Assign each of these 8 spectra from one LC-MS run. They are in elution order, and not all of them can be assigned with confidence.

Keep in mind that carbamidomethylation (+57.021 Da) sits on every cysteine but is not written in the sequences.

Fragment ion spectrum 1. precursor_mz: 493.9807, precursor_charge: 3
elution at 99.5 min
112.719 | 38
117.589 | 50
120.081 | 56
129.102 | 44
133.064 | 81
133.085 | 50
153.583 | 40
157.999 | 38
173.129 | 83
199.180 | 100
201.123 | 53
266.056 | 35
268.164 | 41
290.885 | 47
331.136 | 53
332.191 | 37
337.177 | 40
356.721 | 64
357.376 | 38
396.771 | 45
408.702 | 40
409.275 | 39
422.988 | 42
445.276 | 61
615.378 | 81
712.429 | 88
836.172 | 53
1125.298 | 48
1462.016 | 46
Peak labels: 332.191: y3 +QGK, 445.276: y4 +L, 615.378: y6 +AV, 712.429: y7 +P, 356.721: y7++, 129.102: y1-H2O, 409.275: b4-H2O, 199.180: a2, 268.164: int PAV
Peptide call: IISLLNLPAVLQGK via the M+1 peak (high)
Theoretical neutral mass: 1477.9232 Da; Cleavages seen: 4 of 13; Precursor neutral mass: 1478.920 Da (M+1 peak); Residues the ladder does not order: I1-L7, A9-V10, Q12-K14

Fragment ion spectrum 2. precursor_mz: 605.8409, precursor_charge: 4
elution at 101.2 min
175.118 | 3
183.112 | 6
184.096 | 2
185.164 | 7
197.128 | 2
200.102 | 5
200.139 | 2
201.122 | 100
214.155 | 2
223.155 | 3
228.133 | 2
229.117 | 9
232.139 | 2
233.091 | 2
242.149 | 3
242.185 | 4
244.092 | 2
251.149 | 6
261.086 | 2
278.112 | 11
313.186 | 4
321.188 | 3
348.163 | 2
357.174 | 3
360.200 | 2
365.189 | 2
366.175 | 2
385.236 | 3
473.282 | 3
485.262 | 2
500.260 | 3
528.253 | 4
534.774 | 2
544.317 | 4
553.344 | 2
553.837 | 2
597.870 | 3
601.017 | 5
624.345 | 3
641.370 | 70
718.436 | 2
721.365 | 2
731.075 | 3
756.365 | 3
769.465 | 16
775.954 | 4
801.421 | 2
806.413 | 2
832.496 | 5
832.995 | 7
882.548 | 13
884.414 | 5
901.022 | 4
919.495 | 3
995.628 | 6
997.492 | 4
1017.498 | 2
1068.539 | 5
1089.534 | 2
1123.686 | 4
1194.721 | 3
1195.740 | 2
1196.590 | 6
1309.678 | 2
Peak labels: 175.118: y1 +R, 232.139: y2 +G, 360.200: y3 +Q, 473.282: y4 +L, 544.317: y5 +A, 641.370: y6 +P, 321.188: y6++, 769.465: y7 +K, 385.236: y7++, 882.548: y8 +L, 995.628: y9 +L, 1123.686: y10 +Q, 1194.721: y11 +A, 597.870: y11++, 718.436: y13++ +QL, 775.954: y14++ +D, 832.496: y15++ +L, 901.022: y16++ +H, 601.017: y16+++, 731.075: y19+++ +YNI, 229.117: b2 +DI, 756.365: b6, 624.345: y6-NH3, 553.837: y10-NH3++, 201.122: a2, 200.102: int AQ, 200.139: int NI-CO, 214.155: int QL-CO, 223.155: int IH-CO, 228.133: int NI, 242.149: int QL, 242.185: int LK, 244.092: int DQ, 251.149: int IH, 278.112: int YN, 313.186: int QLA, 357.174: int LDQ, 365.189: int NIH, 366.175: int HLD, 528.253: int YNIH, 832.995: y15++ 13C
Peptide call: DIYNIHLDQLAQLLKPALQGR via the M+1 peak (very high)
Theoretical neutral mass: 2418.3383 Da; Cleavages seen: 16 of 20; Precursor neutral mass: 2419.334 Da (M+1 peak); Residues the ladder does not order: D1-I2, Y3-I5, Q9-L10

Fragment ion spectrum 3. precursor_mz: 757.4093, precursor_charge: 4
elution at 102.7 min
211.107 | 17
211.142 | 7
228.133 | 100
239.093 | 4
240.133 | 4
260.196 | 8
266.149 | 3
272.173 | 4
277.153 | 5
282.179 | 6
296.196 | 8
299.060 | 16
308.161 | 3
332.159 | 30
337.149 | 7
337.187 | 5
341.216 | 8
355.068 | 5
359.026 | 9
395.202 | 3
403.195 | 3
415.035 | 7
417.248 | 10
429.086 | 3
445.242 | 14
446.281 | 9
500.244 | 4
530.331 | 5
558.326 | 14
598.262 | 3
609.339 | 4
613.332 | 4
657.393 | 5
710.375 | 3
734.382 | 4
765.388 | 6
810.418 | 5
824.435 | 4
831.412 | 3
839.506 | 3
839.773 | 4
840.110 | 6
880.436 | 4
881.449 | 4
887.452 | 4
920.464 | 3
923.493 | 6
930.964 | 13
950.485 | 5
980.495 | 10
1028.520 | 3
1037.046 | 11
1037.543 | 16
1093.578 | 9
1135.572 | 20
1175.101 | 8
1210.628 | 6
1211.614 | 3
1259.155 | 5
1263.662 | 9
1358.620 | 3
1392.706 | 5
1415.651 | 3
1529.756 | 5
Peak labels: 260.196: y2 +IK, 446.281: y3 +W, 609.339: y4 +Y, 710.375: y5 +T, 824.435: y6 +N, 923.493: y7 +V, 1135.572: y9 +PD, 1263.662: y10 +K, 1392.706: y11 +E, 1529.756: y12 +H, 765.388: y12++, 887.452: y14++ +LM, 930.964: y15++ +S, 980.495: y16++ +V, 1037.046: y17++ +L, 1093.578: y18++ +L, 1175.101: y19++ +Y, 1210.628: y20++ +A, 1259.155: y21++ +P, 839.773: y21+++, 228.133: b2 +IN, 341.216: b3 +L, 1028.520: y17-NH3++, 211.107: b2-NH3, 211.142: int LP, 240.133: int APA, 266.149: int PAP, 277.153: int YL, 282.179: int LPA, 332.159: int PAY, 337.187: int PAPA, 395.202: int HEK, 403.195: int APAY, 445.242: int PAYL, 500.244: int PAPAY, 558.326: int PAYLL, 613.332: int PAPAYL, 657.393: int PAYLLV, 840.110: y21+++ 13C, 1037.543: y17++ 13C
Peptide call: INLPAPAYLLVSLMHEKPDVNTYWIK via the M+1 peak (very high)
Theoretical neutral mass: 3024.6147 Da; Cleavages seen: 20 of 25; Precursor neutral mass: 3025.608 Da (M+1 peak); Residues the ladder does not order: I1-N2, P4-A5, L13-M14, P18-D19, I25-K26

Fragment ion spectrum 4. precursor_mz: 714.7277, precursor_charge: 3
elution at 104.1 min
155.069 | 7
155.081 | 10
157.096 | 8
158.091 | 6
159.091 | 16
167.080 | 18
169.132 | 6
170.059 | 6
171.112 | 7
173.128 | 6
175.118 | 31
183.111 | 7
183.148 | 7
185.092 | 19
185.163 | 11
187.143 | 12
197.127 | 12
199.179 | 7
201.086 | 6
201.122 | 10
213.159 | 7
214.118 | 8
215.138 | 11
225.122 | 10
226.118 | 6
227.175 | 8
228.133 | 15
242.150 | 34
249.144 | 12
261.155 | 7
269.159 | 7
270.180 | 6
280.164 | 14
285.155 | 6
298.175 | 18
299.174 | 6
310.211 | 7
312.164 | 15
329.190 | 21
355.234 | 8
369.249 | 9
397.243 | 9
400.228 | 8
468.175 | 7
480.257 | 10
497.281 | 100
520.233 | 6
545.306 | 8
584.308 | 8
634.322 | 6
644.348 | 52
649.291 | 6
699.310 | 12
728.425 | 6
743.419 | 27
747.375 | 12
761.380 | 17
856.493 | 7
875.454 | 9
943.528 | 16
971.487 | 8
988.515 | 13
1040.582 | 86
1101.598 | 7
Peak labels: 175.118: y1 +R, 329.190: y3 +PG, 400.228: y4 +A, 497.281: y5 +P, 249.144: y5++, 644.348: y6 +F, 743.419: y7 +V, 856.493: y8 +L, 943.528: y9 +S, 1040.582: y10 +P, 242.150: b2 +LQ, 355.234: b3 +I, 761.380: b7, 988.515: b9 +IN, 1101.598: b10 +I, 158.091: y1-NH3, 312.164: y3-NH3, 480.257: y5-NH3, 225.122: b2-NH3, 971.487: b9-NH3, 155.081: int PG, 157.096: int PS-CO, 167.080: int PS-H2O, 171.112: int GI, 173.128: int IS-CO, 183.111: int IS-H2O, 185.092: int PS, 185.163: int LV-CO, 201.122: int IS, 213.159: int LV, 226.118: int APG, 228.133: int IN, 280.164: int IPS-H2O, 285.155: int GIN, 298.175: int IPS, 397.243: int PSLV
Peptide call: LQISDFGINIPSLVFPAPGR via the M+1 peak (very high)
Theoretical neutral mass: 2140.1681 Da; Cleavages seen: 13 of 19; Precursor neutral mass: 2141.161 Da (M+1 peak); Residues the ladder does not order: L1-Q2, S4-G7, I8-N9, P18-G19

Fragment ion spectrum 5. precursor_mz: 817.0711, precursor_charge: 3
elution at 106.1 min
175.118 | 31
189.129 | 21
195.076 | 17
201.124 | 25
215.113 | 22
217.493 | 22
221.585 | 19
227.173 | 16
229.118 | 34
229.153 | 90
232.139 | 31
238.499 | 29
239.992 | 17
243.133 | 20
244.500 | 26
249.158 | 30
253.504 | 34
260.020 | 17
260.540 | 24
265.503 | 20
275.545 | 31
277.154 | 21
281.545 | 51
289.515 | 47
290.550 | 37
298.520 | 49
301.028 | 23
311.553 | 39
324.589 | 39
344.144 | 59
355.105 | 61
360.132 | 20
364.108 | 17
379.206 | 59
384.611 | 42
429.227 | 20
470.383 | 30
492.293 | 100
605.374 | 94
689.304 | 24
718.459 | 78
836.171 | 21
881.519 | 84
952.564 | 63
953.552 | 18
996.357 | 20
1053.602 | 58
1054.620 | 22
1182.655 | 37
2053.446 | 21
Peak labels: 175.118: y1 +R, 232.139: y2 +G, 379.206: y3 +F, 492.293: y4 +L, 605.374: y5 +L, 718.459: y6 +L, 881.519: y7 +Y, 952.564: y8 +A, 1053.602: y9 +T, 1182.655: y10 +E, 229.118: b2 +VE, 344.144: b3 +D, 215.113: y2-NH3, 201.124: a2, 227.173: int LL, 243.133: int LE, 249.158: int YL-CO, 277.154: int YL, 360.132: int CAQ
Peptide call: VEDLCAQSSYLETAYLLLFGR via the M+1 peak (very high)
Theoretical neutral mass: 2447.2043 Da; Cleavages seen: 12 of 20; Precursor neutral mass: 2448.191 Da (M+1 peak); Residues the ladder does not order: V1-E2, L4-L11

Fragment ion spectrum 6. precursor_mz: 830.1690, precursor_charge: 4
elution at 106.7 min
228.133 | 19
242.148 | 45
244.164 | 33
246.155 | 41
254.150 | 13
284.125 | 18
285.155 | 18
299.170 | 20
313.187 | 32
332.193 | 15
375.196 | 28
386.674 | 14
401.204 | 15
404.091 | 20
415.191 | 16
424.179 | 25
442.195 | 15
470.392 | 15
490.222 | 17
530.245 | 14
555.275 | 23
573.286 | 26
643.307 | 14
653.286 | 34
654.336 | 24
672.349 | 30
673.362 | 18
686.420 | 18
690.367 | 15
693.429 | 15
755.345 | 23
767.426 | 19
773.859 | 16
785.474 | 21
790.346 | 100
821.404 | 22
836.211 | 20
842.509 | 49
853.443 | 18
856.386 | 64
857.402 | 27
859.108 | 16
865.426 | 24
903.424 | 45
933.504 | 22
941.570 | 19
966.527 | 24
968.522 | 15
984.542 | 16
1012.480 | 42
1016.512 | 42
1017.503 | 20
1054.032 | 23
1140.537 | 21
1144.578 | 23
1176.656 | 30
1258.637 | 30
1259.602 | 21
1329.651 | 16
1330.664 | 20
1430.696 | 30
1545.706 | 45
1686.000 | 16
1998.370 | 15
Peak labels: 246.155: y2 +AR, 375.196: y3 +E, 490.222: y4 +D, 653.286: y5 +Y, 790.346: y6 +H, 903.424: y7 +I, 1016.512: y8 +L, 1144.578: y9 +Q, 1329.651: y11 +AN, 1430.696: y12 +T, 1545.706: y13 +D, 865.426: y15++ +AI, 573.286: b6, 672.349: b7 +V, 984.542: b10 +LQA, 386.674: y6-H2O++, 821.404: y14-NH3++, 284.125: b3-H2O, 442.195: b5-H2O, 555.275: b6-H2O, 654.336: b7-H2O, 767.426: b8-H2O, 966.527: b10-H2O, 228.133: int VQ, 242.148: int LQ, 299.170: int QAV, 313.187: int LQA, 401.204: int TAID, 415.191: int TANQ, 1330.664: y11 13C
Peptide call: EATTGLVLQAVQAGFTAIDTANQLIHYDEAR via the M+1 peak (low); EATTGLVLQAVQ(+0.98)AGFTAIDTANQLIHYDEAR (low)
The extra dalton could be deamidation or an isotope peak.
Precursor neutral mass: 3316.647 Da (M+1 peak)

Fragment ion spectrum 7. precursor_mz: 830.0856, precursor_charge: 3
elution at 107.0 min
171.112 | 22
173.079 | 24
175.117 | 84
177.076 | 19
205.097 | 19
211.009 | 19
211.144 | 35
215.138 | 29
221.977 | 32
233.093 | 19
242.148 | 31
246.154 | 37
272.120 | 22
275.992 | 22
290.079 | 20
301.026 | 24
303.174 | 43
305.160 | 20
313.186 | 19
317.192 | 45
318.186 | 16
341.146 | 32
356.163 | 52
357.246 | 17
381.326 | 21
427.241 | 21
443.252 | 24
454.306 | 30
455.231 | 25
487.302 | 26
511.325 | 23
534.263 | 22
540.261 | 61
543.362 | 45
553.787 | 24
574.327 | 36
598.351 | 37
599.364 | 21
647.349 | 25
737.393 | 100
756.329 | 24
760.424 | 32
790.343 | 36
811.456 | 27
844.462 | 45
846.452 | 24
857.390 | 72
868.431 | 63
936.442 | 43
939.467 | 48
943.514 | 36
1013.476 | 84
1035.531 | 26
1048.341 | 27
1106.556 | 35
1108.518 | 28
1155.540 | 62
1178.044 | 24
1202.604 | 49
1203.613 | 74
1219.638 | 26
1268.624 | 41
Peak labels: 175.117: y1 +R, 303.174: y3 +AG, 487.302: y5 +AI, 574.327: y6 +S, 737.393: y7 +Y, 868.431: y8 +M, 939.467: y9 +A, 1155.540: y11 +TD, 1268.624: y12 +L, 211.144: b2 +LP, 936.442: b9, 1035.531: b10 +V, 1106.556: b11 +A, 1219.638: b12 +L, 427.241: b4-H2O, 242.148: int IAG, 313.186: int AIAG, 443.252: int LLTD
Peptide call: LPYAAASFDVALLTDAMYSAIAGR via the M+1 peak (very high)
Theoretical neutral mass: 2486.2515 Da; Cleavages seen: 13 of 23; Precursor neutral mass: 2487.235 Da (M+1 peak); Residues the ladder does not order: L1-P2, Y3-D9, T14-D15, A20-I21, A22-G23

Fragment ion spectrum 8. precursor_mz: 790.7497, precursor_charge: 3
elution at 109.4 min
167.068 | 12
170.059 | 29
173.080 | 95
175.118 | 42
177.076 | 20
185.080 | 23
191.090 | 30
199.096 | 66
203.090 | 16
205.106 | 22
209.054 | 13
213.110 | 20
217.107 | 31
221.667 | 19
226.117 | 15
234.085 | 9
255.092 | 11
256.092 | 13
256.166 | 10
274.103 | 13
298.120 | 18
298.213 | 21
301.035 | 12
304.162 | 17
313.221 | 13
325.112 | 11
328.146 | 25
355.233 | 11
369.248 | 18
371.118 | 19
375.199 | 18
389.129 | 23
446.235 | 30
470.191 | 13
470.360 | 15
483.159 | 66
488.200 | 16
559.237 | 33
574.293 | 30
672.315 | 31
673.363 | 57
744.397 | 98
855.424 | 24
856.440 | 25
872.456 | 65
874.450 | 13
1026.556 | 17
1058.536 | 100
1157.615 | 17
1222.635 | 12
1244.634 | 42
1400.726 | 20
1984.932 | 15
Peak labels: 175.118: y1 +R, 304.162: y2 +E, 375.199: y3 +A, 446.235: y4 +A, 574.293: y5 +Q, 673.363: y6 +V, 744.397: y7 +A, 872.456: y8 +Q, 1058.536: y9 +W, 1157.615: y10 +V, 1244.634: y11 +S, 1400.726: y13 +GV, 274.103: b3 +DGT, 389.129: b4 +D, 488.200: b5 +V, 559.237: b6 +A, 672.315: b7 +I, 856.440: b9 +IA, 1026.556: b11 +IG, 855.424: y8-NH3, 256.092: b3-H2O, 371.118: b4-H2O, 470.191: b5-H2O, 298.213: int AII, 355.233: int IAIG, 369.248: int AIIA
Peptide call: DGTDVAIIAIGVSVWQAVQAAER via the M+1 peak (very high)
Theoretical neutral mass: 2368.2387 Da; Cleavages seen: 19 of 22; Precursor neutral mass: 2369.227 Da (M+1 peak); Residues the ladder does not order: D1-T3, I8-A9

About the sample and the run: Sample organism: Nitrospira moscoviensis. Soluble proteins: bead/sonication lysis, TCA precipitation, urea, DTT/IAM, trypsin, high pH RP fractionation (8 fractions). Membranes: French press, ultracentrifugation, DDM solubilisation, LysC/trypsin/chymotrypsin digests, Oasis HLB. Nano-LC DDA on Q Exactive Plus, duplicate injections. Conditions of this sample: run type: fraction series; strain: M-1; genome: NZ_CP011801.1; material: cells; medium: NOB mineral salts medium with nitrite; setting: membrane bioreactor, steady state; extract: soluble protein fraction, high pH reversed-phase fractionated; fraction: high pH fraction 8. Protease: trypsin.